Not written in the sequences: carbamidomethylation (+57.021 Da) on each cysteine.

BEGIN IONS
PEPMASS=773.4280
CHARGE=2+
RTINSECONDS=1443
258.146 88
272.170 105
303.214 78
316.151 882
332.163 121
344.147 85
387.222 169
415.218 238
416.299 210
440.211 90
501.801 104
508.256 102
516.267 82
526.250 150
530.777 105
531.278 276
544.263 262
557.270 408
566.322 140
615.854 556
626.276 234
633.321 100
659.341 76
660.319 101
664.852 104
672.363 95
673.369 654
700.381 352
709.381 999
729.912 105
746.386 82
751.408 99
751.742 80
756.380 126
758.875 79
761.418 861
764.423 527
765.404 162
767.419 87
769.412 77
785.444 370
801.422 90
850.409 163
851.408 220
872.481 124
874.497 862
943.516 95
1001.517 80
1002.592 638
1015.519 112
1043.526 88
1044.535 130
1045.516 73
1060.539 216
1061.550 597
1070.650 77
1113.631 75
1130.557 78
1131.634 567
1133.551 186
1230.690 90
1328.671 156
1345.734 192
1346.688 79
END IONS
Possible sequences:
#1 SLDVEKLSEELRK [firm]
Elemental formula: C66H116N18O24
Monoisotopic mass: 1544.8410 Da
Share of listed intensity explained: 64%
Protein match: DNA-directed RNA polymerase subunit beta' (rpoC, Q1D7U2)
Neutral mass: 1544.841 Da
Ions assigned:
y2+ 303.214
y3+ 416.299
y6+ 761.418
y7+ 874.497
y8+ 1002.592
y8++ 501.801
y9+ 1131.634
y9++ 566.322
y10+ 1230.690
y10++ 615.854
y11+ 1345.734
y11++ 673.369
y12++ 729.912
b3+ 316.151
b4+ 415.218
b5+ 544.263
b6+ 672.363
b7+ 785.444
b8+ 872.481
b9+ 1001.517
b10+ 1130.557
b12++ 700.381
y9-H2O+ 1113.631
y11-NH3++ 664.852
b5-H2O+ 526.250
b7-H2O+ 767.419
b10-NH3++ 557.270
a4+ 387.222
a5+ 516.267
p-H2O++ 764.423
internal-EK 258.146
internal-DVE 344.147

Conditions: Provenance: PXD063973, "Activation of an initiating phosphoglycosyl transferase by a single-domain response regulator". The sample originates from Myxococcus xanthus DK 1622. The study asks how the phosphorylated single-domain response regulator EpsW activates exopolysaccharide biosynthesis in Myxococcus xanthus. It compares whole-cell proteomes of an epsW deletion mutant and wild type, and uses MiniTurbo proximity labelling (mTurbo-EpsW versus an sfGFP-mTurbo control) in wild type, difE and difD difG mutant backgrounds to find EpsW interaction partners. Sample details: strain: DK1622 background; material: cells. Protein digestion was performed with trypsin. Spectra from Orbitrap Exploris 480, fragmentation method HCD.